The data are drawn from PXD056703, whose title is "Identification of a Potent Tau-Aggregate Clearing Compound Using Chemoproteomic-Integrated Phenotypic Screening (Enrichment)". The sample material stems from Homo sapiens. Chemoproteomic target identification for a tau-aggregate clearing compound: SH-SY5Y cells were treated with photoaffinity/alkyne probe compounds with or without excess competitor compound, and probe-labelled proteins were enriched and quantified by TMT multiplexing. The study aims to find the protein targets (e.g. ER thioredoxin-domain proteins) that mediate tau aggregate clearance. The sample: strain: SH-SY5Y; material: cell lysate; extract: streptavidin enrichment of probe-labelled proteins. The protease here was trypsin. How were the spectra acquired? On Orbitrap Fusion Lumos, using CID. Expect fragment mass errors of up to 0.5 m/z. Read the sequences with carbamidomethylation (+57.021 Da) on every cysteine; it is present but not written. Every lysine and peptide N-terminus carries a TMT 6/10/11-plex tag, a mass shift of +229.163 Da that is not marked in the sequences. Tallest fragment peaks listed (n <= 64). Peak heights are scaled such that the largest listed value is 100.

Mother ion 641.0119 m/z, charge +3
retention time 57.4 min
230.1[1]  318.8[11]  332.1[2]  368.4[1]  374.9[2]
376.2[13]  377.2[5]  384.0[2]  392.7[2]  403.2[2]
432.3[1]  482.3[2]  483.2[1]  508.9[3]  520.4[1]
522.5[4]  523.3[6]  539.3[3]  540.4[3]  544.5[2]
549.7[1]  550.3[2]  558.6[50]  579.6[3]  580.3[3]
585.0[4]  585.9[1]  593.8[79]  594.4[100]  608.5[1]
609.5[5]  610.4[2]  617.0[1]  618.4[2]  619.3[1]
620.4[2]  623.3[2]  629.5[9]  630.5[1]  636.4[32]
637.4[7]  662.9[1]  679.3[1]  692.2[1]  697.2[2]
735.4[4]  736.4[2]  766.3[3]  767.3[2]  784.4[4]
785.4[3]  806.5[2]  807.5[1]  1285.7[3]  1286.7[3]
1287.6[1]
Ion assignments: 318.8 is y3²⁺ | 376.2 is y1 | 377.2 is y1 iso1 | 539.3 is y2 | 558.6 is b8²⁺ | 585.0 is b9-H2O²⁺ | 593.8 is b9²⁺ | 636.4 is y3 | 637.4 is y3 iso1 | 735.4 is y4 | 736.4 is y4 iso1 | 766.3 is b5-H2O | 767.3 is b5-H2O iso1 | 784.4 is b5 | 785.4 is b5 iso1 | 806.5 is y5 | 807.5 is y5 iso1 | 1285.7 is b10 | 1286.7 is b10 iso1
ID: DHQSSPYAAVPYK 0.99
Formula: C82[13C]8H135N19[15N]2O25 | Protein: Paired mesoderm homeobox protein 2B (PHOX2B, Q99453) | Organism: Homo sapiens | Measured neutral mass: 1920.014 Da | Order not fixed by the main ion series: D1-S5, P6-A8